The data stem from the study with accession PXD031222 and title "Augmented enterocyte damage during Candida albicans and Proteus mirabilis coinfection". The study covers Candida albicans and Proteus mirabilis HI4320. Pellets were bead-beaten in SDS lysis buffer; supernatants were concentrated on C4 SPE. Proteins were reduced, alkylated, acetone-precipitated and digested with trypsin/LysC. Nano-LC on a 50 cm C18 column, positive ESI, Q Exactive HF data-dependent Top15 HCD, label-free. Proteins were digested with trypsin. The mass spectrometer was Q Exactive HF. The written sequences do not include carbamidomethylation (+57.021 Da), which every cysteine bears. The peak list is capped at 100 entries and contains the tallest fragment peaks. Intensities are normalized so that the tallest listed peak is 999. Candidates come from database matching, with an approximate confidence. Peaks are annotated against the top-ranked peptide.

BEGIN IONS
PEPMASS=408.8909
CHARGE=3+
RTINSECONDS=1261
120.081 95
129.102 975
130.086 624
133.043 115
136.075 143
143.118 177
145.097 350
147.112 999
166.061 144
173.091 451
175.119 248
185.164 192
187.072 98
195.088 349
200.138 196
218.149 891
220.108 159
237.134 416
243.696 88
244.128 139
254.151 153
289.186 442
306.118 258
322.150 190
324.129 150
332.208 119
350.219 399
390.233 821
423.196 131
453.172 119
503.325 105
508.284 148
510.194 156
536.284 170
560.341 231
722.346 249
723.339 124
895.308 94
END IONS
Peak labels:
y1-18	129.10
y1-17	130.09
y3^2	145.10
y1	147.11
internal-TA	173.09
a2	185.16
internal-GE	187.07
internal-HG	195.09
y2-18	200.14
y2	218.15
internal-VH	237.13
internal-TAA	244.13
y3	289.19
internal-HGE-18	306.12
internal-HGE	324.13
b3-18	332.21
b3	350.22
y4	390.23
internal-VHGE	423.20
internal-HGEE	453.17
y5	503.33
a5	508.28
b5	536.28
y6	560.34
b7	722.35
Matches: {"LVHGEEGLTAAK": "confident"}
Error: -0.1 ppm
Explained intensity: 83%
Bonds covered: 8 of 11
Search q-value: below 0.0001
Protein match: Tyrosine--tRNA ligase (tyrS, B4EWL6)
Location: 314-325
Taxon: Proteus mirabilis